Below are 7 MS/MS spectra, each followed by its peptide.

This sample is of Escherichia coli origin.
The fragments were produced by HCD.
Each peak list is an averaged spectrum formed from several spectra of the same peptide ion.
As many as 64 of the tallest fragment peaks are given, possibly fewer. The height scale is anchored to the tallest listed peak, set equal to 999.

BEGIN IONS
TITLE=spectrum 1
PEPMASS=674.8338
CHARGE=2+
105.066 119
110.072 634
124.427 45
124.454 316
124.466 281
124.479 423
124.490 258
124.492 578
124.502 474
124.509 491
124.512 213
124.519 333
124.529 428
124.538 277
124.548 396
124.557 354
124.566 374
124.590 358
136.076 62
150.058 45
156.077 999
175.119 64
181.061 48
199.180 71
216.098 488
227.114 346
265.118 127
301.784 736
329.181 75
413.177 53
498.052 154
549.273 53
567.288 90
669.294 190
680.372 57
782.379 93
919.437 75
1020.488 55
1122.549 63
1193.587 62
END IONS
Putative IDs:
  SQLTHINAAGEAH, secure
Theoretical neutral mass: 1347.6531 Da
Cleavages seen: 8 of 12
Explained peaks:
  110.07 imm. H
  156.08 y1
  216.10 b2
  227.11 y2
  329.18 b3
  413.18 y4
  549.27 b5-H2O
  567.29 b5
  669.29 y7
  680.37 b6
  782.38 y8
  919.44 y9
  1020.49 y10
  1122.55 b11
  1193.59 b12

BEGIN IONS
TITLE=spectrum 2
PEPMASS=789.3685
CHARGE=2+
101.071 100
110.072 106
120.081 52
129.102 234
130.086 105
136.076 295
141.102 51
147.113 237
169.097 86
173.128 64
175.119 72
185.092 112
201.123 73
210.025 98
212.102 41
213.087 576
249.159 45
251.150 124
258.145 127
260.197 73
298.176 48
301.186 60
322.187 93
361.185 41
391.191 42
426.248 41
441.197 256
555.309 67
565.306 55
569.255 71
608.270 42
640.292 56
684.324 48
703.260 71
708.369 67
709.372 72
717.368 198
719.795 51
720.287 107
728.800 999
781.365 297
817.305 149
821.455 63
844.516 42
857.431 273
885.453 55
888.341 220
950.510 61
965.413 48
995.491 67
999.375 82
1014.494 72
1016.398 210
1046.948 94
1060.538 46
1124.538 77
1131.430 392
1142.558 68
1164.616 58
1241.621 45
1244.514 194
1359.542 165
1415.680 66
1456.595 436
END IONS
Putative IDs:
  SGIPDIDQANC(cam)M(ox)IK, probable
Theoretical neutral mass: 1576.7225 Da
Cleavages seen: 4 of 13
Explained peaks:
  101.07 imm. Q
  129.10 y1-H2O
  130.09 y1-NH3
  147.11 y1
  258.15 b3
  260.20 y2
  565.31 b6-H2O
  717.37 y12++
  1415.68 y12-H2O

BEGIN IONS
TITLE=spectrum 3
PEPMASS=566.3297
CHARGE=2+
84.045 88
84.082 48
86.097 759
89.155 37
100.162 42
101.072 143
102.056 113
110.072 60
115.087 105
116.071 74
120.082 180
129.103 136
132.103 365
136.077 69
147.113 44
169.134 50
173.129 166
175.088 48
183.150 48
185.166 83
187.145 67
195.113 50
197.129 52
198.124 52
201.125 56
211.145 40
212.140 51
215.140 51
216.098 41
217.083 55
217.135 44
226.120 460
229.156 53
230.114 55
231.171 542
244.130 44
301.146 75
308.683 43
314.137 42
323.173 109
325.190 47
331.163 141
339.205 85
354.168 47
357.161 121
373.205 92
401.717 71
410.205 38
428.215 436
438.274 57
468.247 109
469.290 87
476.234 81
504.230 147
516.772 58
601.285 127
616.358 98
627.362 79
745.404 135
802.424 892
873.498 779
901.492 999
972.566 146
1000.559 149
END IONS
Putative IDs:
  RLQAFEGVVI, secure
Theoretical neutral mass: 1130.6448 Da
Cleavages seen: 6 of 9
Explained peaks:
  84.05 imm. E-H2O
  86.10 imm. L/I
  101.07 imm. Q
  102.06 imm. E
  120.08 imm. F
  132.10 y1
  231.17 y2
  308.68 b5++
  373.21 b6++
  401.72 b7++
  469.29 b4
  616.36 b5
  745.40 b6
  802.42 b7
  873.50 a8
  901.49 b8
  972.57 a9
  1000.56 b9

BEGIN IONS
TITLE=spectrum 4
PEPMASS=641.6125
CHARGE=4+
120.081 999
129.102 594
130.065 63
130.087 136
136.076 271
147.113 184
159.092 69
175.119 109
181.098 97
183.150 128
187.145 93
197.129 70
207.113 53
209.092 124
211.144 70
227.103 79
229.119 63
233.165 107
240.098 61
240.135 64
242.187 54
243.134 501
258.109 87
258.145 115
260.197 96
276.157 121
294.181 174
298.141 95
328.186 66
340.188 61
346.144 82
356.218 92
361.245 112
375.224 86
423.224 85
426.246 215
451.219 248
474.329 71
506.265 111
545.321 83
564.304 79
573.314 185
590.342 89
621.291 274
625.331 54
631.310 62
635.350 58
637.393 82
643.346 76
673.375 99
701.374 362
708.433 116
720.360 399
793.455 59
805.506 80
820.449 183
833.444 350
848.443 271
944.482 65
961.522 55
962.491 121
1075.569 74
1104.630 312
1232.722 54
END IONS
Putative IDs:
  RPTAFQFLQEIKPEAVAYITIK, secure
Theoretical neutral mass: 2562.4210 Da
Cleavages seen: 13 of 21
Explained peaks:
  120.08 imm. F
  129.10 y1-H2O
  130.09 y1-NH3
  136.08 imm. Y
  147.11 y1
  242.19 y2-H2O
  260.20 y2
  298.14 internal PEA
  361.25 y3
  426.25 b4
  474.33 y4
  545.32 a5
  573.31 b5
  631.31 internal PEAVAY
  637.39 y5
  673.38 a6
  701.37 b6
  708.43 y6
  820.45 a7
  848.44 b7
  961.52 b8
  1104.63 y10
  1232.72 y11

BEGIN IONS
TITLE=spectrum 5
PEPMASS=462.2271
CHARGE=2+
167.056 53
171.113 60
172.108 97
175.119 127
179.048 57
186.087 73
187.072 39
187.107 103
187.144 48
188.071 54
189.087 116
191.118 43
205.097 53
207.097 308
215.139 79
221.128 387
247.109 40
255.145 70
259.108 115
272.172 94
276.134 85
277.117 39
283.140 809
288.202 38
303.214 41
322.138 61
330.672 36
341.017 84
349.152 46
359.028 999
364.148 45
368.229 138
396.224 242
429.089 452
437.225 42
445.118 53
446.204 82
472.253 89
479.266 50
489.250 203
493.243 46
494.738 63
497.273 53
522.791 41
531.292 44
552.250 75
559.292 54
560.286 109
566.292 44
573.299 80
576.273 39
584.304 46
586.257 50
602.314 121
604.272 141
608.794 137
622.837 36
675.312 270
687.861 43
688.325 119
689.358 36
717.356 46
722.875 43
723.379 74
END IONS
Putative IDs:
  SAYPGQITS, probable
Theoretical neutral mass: 922.4396 Da
Cleavages seen: 3 of 8
Explained peaks:
  189.09 y2-H2O
  207.10 y2
  322.14 b3
  576.27 a6
  584.30 y6-H2O
  586.26 b6-H2O
  602.31 y6
  604.27 b6
  689.36 a7
  717.36 b7

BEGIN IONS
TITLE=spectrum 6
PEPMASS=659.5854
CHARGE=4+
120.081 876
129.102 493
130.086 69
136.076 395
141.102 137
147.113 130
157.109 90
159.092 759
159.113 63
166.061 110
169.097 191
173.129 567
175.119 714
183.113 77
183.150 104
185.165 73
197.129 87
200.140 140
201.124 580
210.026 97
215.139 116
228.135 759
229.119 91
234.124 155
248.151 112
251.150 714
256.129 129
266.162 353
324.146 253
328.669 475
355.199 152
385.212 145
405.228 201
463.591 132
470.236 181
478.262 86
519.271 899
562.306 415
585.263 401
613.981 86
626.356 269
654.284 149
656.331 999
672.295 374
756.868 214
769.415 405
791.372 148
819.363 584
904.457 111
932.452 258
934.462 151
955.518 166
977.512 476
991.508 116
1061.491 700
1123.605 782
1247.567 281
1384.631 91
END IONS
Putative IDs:
  RTPDDSFLEWHKPASVLHNMVR, secure
Theoretical neutral mass: 2634.3125 Da
Cleavages seen: 15 of 21
Explained peaks:
  120.08 imm. F
  141.10 internal PA-CO
  157.11 y1-H2O
  159.09 imm. W
  169.10 internal PA
  175.12 y1
  251.15 internal LH
  256.13 internal PAS
  266.16 internal HK
  324.15 internal WH
  328.67 y5++
  355.20 internal PASV
  385.21 y6++
  405.23 y3
  463.59 y12+++
  470.24 b4
  478.26 y8++
  519.27 y4
  562.31 y10++
  585.26 b5
  626.36 y11++
  654.28 b6-H2O
  656.33 y5
  672.30 b6
  756.87 b12++
  769.42 y6
  791.37 a7
  819.36 b7
  904.46 a8
  932.45 b8
  955.52 y8
  1061.49 b9
  1123.61 y10
  1247.57 b10
  1384.63 b11

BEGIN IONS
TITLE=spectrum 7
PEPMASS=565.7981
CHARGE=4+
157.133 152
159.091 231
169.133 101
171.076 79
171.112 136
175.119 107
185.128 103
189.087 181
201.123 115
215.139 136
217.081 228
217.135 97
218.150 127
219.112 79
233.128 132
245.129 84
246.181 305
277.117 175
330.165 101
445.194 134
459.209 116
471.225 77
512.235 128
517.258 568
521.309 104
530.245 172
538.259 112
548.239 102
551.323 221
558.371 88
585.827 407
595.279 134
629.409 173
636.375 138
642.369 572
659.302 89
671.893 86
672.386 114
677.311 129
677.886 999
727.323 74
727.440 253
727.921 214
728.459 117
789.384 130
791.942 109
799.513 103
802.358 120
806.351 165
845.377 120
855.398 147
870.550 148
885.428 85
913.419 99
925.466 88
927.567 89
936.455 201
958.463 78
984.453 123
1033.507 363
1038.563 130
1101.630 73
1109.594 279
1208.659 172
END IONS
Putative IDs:
  SELEAFEVALEN(deam)VRPTVEVK, probable
Theoretical neutral mass: 2259.1634 Da
Cleavages seen: 9 of 19
Explained peaks:
  189.09 a2
  217.08 b2
  246.18 y2
  330.17 b3
  459.21 b4
  512.24 b5-H2O
  530.25 b5
  659.30 b6-H2O
  672.39 y6
  677.31 b6
  727.92 y13++
  806.35 b7
  885.43 b16-NH3++
  927.57 y8
  958.46 b9-H2O